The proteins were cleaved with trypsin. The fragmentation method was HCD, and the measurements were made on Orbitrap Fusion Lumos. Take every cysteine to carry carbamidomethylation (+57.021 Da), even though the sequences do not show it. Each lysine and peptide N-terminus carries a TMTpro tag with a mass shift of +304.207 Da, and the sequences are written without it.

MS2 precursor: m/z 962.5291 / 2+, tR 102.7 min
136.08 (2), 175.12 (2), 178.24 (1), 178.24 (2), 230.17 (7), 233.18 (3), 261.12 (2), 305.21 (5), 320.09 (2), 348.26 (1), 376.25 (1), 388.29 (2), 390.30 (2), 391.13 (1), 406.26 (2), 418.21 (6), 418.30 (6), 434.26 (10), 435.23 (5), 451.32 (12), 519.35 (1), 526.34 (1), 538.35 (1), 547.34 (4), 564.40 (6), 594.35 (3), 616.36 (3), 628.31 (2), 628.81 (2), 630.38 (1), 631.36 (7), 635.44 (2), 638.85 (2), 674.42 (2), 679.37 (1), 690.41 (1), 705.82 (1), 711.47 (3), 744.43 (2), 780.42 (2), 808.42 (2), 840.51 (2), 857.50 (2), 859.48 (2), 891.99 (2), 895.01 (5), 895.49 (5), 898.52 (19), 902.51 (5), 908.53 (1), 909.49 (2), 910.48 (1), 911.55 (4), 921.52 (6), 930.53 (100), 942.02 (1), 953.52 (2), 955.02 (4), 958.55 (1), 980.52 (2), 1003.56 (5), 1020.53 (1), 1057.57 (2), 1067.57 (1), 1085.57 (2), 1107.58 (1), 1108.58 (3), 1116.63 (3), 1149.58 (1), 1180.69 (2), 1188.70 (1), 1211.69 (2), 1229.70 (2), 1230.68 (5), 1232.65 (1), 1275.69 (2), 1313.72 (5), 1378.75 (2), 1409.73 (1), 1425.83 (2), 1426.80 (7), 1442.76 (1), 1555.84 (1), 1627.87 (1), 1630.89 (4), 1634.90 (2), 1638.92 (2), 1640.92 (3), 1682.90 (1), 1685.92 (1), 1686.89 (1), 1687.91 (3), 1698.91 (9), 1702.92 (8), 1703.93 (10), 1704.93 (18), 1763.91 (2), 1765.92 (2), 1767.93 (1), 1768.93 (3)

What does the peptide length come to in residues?
14 residues long.

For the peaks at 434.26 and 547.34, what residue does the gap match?
The observed gap, 113.08, agrees with the residue mass of leucine or isoleucine (L/I), 113.08.

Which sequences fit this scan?
ELM[+15.9949]NLTGTIPVPYR
Certainty: 99%
Competing matches: none in contention

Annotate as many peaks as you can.
175.12 is y1+, 435.23 is y3+, 631.36 is y5+, 902.51 is y8+, 1003.56 is y9+, 1116.63 is y10+, 1230.68 is y11+, 434.26 is b1+, 547.34 is b2+, 808.42 is b4+, 418.21 is y3-NH3+, 1313.72 is y12-CH4SO+, 1426.80 is y13-CH4SO+, 630.38 is b3-CH4SO+, 857.50 is b5-CH4SO+, 958.55 is b6-CH4SO+, 1229.70 is b9-CH4SO+, 1275.69 is b9-H2O+, 1425.83 is b11-CH4SO+, 406.26 is a1+, 519.35 is a2+, 780.42 is a4+, 930.53 is precursor-CH4SO++, 953.52 is precursor-H2O++, 136.08 is immonium Y, 305.21 is intact tag